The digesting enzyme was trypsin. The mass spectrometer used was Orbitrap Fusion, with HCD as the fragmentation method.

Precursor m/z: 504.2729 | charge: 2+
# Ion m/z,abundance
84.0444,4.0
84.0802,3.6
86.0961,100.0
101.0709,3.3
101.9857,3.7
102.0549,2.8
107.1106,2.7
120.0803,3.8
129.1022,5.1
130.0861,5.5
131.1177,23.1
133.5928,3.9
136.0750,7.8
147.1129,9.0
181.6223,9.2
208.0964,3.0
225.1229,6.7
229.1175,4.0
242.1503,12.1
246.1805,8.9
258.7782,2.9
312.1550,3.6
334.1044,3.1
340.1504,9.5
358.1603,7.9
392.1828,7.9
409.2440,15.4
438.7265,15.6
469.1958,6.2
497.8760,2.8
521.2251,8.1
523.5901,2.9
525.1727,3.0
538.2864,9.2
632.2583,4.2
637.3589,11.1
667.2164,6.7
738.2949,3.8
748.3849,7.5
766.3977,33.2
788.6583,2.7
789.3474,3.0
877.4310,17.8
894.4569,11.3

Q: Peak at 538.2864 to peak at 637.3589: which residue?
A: Observed 99.0725, residue mass 99.0684, matched to valine (V).

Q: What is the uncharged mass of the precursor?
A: Taking the proton mass 1.00728 off the m/z and then multiplying by 2 gives 1006.531 Da.

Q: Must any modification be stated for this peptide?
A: No reportable modification.

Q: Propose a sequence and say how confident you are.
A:
1) IQEVEYVK | secure, 99%

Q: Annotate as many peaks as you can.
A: [(84.0444, "imm. E-H2O"), (84.0802, "imm. K-NH3"), (86.0961, "imm. L/I"), (101.0709, "imm. Q"), (102.0549, "imm. E"), (129.1022, "y1-H2O"), (130.0861, "y1-NH3"), (136.0750, "imm. Y"), (147.1129, "y1"), (225.1229, "b2-NH3"), (229.1175, "internal EV"), (242.1503, "b2"), (246.1805, "y2"), (340.1504, "internal EVE-H2O"), (358.1603, "internal EVE"), (392.1828, "internal VEY"), (409.2440, "y3"), (438.7265, "y7-H2O^2"), (521.2251, "internal EVEY"), (538.2864, "y4"), (637.3589, "y5"), (748.3849, "y6-H2O"), (766.3977, "y6"), (877.4310, "y7-NH3"), (894.4569, "y7")]

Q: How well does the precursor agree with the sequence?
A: The calculated m/z comes out at 504.2740, for an error of -2.2 ppm.

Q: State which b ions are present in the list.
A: b2.